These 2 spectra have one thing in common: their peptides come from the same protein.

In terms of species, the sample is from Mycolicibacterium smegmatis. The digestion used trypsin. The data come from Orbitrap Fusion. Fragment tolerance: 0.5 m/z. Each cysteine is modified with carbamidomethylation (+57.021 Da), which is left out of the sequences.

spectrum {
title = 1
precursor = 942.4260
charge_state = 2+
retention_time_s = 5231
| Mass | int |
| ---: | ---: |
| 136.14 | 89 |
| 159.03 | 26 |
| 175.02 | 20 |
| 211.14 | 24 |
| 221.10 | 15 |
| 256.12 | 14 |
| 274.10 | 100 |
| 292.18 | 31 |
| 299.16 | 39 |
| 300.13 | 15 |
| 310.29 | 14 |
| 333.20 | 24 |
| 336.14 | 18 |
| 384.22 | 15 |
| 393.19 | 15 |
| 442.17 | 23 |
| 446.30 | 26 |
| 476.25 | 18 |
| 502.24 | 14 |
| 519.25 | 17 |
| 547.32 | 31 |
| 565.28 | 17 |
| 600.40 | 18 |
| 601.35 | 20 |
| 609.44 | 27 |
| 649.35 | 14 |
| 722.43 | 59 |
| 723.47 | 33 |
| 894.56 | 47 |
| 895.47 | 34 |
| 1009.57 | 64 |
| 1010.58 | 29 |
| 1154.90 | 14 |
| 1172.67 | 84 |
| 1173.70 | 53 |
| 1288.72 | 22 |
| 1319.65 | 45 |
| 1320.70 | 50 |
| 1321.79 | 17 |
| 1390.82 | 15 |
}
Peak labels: y1 +R = 175.02 | y3 +TG = 333.20 | y4 +I = 446.30 | y5 +Y = 609.44 | y6 +L = 722.43 | y8 +GD = 894.56 | y9 +D = 1009.57 | y10 +Y = 1172.67 | y11 +F = 1319.65 | y12 +A = 1390.82 | b2 +TG = 159.03 | b3 +D = 274.10 | b6 +YGA = 565.28 | b3-H2O = 256.12 | b5-H2O = 476.25 | b6-H2O = 547.32 | immonium Y = 136.14 | y6 13C = 723.47 | y8 13C = 895.47 | y9 13C = 1010.58 | y10 13C = 1173.70
Candidate: TGDYGAFYDGDLYITGR 99%

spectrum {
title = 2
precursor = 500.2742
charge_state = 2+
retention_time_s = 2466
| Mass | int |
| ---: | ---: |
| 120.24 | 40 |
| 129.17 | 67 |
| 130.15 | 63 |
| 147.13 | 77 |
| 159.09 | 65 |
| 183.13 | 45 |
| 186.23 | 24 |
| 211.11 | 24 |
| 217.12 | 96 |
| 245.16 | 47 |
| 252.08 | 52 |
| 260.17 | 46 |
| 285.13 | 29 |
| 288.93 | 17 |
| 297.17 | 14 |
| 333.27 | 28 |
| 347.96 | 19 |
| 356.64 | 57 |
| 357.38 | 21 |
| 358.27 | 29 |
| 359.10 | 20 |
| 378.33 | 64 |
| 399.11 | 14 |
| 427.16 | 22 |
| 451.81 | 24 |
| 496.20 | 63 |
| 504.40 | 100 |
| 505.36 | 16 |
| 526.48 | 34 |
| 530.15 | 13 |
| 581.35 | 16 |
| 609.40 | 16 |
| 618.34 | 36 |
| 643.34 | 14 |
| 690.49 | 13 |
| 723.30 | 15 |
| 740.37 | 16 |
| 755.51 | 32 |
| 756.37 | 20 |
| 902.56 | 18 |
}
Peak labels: y1 +K = 147.13 | y2 +I = 260.17 | y4 +PF = 504.40 | y5 +N = 618.34 | y6 +H = 755.51 | y6++ = 378.33 | y7 +F = 902.56 | y7++ = 451.81 | b2 +PF = 245.16 | b4 +HN = 496.20 | b5++ +P = 297.17 | b6 +F = 740.37 | y1-H2O = 129.17 | b6-NH3 = 723.30 | a2 = 217.12 | immonium F = 120.24 | y4 13C = 505.36 | y6 13C = 756.37
Candidate: PFHNPFIK 99%

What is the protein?
Long-chain-fatty-acid--AMP ligase FadD32 (fadD32, A0R618).

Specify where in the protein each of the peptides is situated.
PFHNPFIK (2-9), TGDYGAFYDGDLYITGR (467-483).

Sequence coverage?
4% of the sequence (25 out of 630 residues).